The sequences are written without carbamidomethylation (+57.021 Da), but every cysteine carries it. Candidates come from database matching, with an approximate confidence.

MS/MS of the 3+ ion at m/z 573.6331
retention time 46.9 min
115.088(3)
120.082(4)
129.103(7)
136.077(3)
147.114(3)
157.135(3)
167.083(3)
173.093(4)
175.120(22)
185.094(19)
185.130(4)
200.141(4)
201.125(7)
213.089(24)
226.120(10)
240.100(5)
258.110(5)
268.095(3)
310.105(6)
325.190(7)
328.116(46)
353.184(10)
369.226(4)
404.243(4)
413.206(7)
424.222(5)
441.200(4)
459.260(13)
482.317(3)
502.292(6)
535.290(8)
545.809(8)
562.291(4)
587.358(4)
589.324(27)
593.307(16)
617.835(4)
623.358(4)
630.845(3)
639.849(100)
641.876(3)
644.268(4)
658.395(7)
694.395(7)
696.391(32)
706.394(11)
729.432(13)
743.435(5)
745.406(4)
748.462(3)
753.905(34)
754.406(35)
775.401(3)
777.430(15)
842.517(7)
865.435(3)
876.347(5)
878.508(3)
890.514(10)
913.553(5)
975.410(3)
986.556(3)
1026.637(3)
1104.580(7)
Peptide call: DPDITSSPIRFSIDR
Confidence: firm
Calculated monoisotopic mass: 1717.8635 Da
Explained intensity: 60%
Protein: Cadherin-8 (CDH8, P55286)
Position in protein: 417-431
Order not shown by the fragments: P8-D14
Peaks accounted for: 120.082 F immonium; 175.120 y1; 185.094 a2; 201.125 SI internal; 213.089 b2; 310.105 b3-H2O; 328.116 b3; 413.206 a4; 441.200 b4; 502.292 y8++; 535.290 y14+++; 545.809 y9++; 589.324 y10++; 630.845 y11-H2O++; 639.849 y11++; 696.391 y12++; 753.905 y13++; 754.406 y13++ isotope; 986.556 y8-NH3

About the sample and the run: Sample from Homo sapiens. Digestion protease: trypsin. The spectra were recorded with HCD fragmentation.